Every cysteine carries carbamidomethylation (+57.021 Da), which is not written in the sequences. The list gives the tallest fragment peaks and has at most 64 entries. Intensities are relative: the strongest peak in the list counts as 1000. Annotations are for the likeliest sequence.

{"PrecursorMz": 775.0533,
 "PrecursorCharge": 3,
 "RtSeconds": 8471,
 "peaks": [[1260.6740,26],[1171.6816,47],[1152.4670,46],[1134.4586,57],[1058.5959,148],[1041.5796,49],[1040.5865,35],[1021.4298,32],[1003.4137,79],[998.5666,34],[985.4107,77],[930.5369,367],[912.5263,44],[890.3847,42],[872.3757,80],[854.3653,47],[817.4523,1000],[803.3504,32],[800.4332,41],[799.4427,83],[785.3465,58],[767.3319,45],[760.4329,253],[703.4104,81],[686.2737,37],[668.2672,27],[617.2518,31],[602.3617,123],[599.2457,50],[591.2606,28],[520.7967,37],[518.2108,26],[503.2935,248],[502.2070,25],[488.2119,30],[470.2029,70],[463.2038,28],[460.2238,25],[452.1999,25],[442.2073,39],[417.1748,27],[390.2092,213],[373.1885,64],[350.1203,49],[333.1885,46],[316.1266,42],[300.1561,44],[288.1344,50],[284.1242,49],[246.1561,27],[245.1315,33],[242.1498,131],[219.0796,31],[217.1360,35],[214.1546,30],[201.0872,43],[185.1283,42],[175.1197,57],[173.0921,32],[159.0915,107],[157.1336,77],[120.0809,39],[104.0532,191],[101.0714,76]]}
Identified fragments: [(175.1197, "y1 +R"), (246.1561, "y2 +A"), (333.1885, "y3 +S"), (390.2092, "y4 +G"), (503.2935, "y5 +I"), (602.3617, "y6 +V"), (703.4104, "y7 +T"), (760.4329, "y8 +G"), (817.4523, "y9 +G"), (930.5369, "y10 +L"), (1058.5959, "y11 +Q"), (1171.6816, "y12 +L"), (201.0872, "b2 +EA"), (488.2119, "b4 +TW"), (617.2518, "b5 +E"), (803.3504, "b7 +SV"), (890.3847, "b8 +S"), (1021.4298, "b9 +M"), (1152.4670, "b10 +M"), (799.4427, "y9-H2O"), (800.4332, "y9-NH3"), (912.5263, "y10-H2O"), (1040.5865, "y11-H2O"), (520.7967, "y11-H2O++"), (284.1242, "b3-H2O"), (470.2029, "b4-H2O"), (599.2457, "b5-H2O"), (686.2737, "b6-H2O"), (785.3465, "b7-H2O"), (872.3757, "b8-H2O"), (1003.4137, "b9-H2O"), (1134.4586, "b10-H2O"), (173.0921, "a2"), (214.1546, "internal LQ-CO"), (217.1360, "internal ML-CO"), (219.0796, "internal SM"), (242.1498, "internal LQ"), (245.1315, "internal ML"), (288.1344, "internal TW"), (316.1266, "internal WE"), (350.1203, "internal SMM"), (373.1885, "internal MLQ"), (417.1748, "internal TWE"), (463.2038, "internal SMML"), (101.0714, "Imm-Q"), (104.0532, "Imm-M"), (159.0915, "Imm-W")]
Call: EATWESVSMMLQLGGTVIGSAR
Est. probability: 99%
Monoisotopic mass: 2322.1348 Da
Bonds covered: 18 of 21
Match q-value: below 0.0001
Protein: ATP-dependent 6-phosphofructokinase, muscle type (Pfkm, P47857)
Position in protein: 67-88
Protein's organism: Mus musculus
Stretches of unproven order: E1-A2, T3-W4, S6-V7

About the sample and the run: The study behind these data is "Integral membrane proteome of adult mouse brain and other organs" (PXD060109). Species of origin: Mus musculus. The sample: genotype: wild type; material: skeletal muscle; extract: integral membrane fraction (carbonate-extracted); time: adult. Protease for the digest: trypsin.